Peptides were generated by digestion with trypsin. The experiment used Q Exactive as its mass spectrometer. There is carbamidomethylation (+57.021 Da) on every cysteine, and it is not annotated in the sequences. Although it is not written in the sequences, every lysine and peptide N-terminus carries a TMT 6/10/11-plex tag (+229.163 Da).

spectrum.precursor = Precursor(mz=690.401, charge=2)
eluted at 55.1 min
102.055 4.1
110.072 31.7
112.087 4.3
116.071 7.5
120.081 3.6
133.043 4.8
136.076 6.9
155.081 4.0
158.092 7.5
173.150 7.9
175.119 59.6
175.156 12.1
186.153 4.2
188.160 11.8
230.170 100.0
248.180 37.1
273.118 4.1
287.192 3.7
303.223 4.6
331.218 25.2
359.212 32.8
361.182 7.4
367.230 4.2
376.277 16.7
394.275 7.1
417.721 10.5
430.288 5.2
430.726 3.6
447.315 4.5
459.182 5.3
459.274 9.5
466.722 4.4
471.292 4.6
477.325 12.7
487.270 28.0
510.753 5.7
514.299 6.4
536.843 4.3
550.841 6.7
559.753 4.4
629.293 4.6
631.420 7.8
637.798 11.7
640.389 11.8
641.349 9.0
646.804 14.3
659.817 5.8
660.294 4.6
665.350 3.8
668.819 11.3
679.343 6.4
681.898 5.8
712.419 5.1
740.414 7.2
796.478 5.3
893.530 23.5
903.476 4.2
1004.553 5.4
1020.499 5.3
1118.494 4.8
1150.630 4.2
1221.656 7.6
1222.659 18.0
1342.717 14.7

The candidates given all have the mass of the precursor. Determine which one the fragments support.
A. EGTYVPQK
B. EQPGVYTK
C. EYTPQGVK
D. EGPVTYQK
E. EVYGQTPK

Result: B, EQPGVYTK. The counts of b and y ions that match are 2 for A, 10 for B, 2 for C, 2 for D and 2 for E.

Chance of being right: 99%
Identified fragments: 376.28 (y1), 477.33 (y2), 640.39 (y3), 796.48 (y5), 893.53 (y6), 359.21 (b1), 487.27 (b2), 641.35 (b4), 740.41 (b5), 903.48 (b6), 1004.55 (y7-NH3), 331.22 (a1), 459.27 (a2), 712.42 (a5), 102.06 (immonium E), 136.08 (immonium Y), 230.17 (cleaved tag)